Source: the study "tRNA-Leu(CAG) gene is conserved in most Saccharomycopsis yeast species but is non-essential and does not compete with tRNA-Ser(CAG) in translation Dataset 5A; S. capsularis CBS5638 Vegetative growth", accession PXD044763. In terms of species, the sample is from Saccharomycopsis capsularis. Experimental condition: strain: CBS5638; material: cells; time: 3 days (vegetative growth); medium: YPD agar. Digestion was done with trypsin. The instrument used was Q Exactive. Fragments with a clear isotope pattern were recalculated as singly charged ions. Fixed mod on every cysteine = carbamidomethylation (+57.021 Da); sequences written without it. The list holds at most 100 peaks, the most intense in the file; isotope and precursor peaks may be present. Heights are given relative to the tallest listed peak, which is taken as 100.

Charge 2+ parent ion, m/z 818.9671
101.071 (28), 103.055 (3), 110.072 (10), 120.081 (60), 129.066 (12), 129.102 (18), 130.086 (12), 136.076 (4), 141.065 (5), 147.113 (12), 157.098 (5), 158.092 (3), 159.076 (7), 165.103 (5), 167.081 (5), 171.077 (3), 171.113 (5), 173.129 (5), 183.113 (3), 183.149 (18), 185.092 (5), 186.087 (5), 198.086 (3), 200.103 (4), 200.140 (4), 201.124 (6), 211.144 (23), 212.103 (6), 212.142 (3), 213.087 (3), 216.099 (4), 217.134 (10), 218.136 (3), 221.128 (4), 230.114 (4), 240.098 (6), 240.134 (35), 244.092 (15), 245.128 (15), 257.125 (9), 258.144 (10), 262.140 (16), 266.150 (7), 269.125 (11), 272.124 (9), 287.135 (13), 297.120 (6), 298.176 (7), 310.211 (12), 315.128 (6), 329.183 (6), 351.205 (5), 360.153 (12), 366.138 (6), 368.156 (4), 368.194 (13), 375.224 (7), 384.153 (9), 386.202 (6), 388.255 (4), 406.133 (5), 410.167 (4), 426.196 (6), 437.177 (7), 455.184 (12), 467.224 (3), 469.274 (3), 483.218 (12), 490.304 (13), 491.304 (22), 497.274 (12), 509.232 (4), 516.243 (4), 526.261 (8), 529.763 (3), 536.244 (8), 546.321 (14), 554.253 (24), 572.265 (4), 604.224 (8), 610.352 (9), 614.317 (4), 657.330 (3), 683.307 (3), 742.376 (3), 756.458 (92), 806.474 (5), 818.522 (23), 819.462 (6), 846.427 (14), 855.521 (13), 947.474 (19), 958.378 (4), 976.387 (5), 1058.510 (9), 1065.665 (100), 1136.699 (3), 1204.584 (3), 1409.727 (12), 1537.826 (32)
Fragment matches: [(147.113, "y1 +K"), (388.255, "y3 +QL"), (546.321, "y5 +SA"), (756.458, "y7 +PI"), (855.521, "y8 +V"), (1065.665, "y10 +PI"), (1136.699, "y11 +A"), (159.076, "b2 +GT"), (258.144, "b3 +V"), (329.183, "b4 +A"), (572.265, "b7 +DGA"), (129.102, "y1-H2O"), (130.086, "y1-NH3"), (141.065, "b2-H2O"), (240.134, "b3-H2O"), (426.196, "b5-H2O"), (483.218, "b6-H2O"), (554.253, "b7-H2O"), (244.092, "int ADG"), (269.125, "int SAQ-H2O"), (287.135, "int SAQ"), (298.176, "int PIS"), (310.211, "int PIV"), (315.128, "int ADGA"), (497.274, "int PISAQ"), (610.352, "int PISAQL"), (101.071, "imm. Q")]
Candidate: GTVADGAPIVPISAQLK
Assignment confidence: high
Monoisotopic mass: 1635.9196 Da; Precursor mass error: +0.0 ppm; Explained intensity: 45%; Neutral mass: 1635.920 Da; Residues whose order the peaks leave open: G1-T2, D5-G6, P8-I9, P11-I12, S13-A14, Q15-L16